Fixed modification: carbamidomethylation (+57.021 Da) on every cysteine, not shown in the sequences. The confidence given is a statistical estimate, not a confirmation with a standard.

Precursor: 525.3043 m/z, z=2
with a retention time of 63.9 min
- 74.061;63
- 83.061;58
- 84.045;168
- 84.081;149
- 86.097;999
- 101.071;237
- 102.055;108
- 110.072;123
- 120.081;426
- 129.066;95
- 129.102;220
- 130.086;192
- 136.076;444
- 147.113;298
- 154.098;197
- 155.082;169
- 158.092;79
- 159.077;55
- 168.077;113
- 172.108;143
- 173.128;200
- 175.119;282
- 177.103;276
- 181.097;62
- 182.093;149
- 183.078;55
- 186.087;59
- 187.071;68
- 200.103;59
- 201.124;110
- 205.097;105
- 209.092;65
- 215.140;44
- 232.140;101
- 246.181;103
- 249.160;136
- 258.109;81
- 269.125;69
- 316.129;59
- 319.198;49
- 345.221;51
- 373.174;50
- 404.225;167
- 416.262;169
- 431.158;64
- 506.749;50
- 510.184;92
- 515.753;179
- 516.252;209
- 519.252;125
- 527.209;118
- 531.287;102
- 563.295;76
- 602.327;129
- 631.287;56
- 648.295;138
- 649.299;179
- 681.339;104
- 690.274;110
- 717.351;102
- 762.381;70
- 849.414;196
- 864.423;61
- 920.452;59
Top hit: LYQNLVATK
Confidence: 90%
Chemical formula: C48H80N12O14
Precursor mass error: +2.2 ppm
Matched intensity: 35%
Bond coverage: 3 of 8
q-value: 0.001
Source protein: BSD domain-containing protein (gtf-2h1, O44499)
Location: 147-155
Observed mass: 1048.594 Da
What each peak is:
immonium L/I: 86.10
immonium Y: 136.08
y1: 147.11
immonium Q: 101.07
y1-H2O: 129.10
y1-NH3: 130.09
immonium Q-NH3: 84.05
immonium K-NH3: 84.08
a2: 249.16
b4: 519.25
y4-NH3^2: 201.12
immonium T: 74.06
y3: 319.20
Further peaks fit a co-eluting peptide: QGFDADAIGR (2+), giving y1 175.12, b2 186.09, y2 232.14, y4 416.26, y5 531.29, y6 602.33, y7 717.35, y8 864.42

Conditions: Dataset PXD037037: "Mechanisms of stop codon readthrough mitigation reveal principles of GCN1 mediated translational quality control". The study covers Caenorhabditis elegans and Homo sapiens. Digestion protease: trypsin. Instrument and fragmentation method: Q Exactive HF, HCD.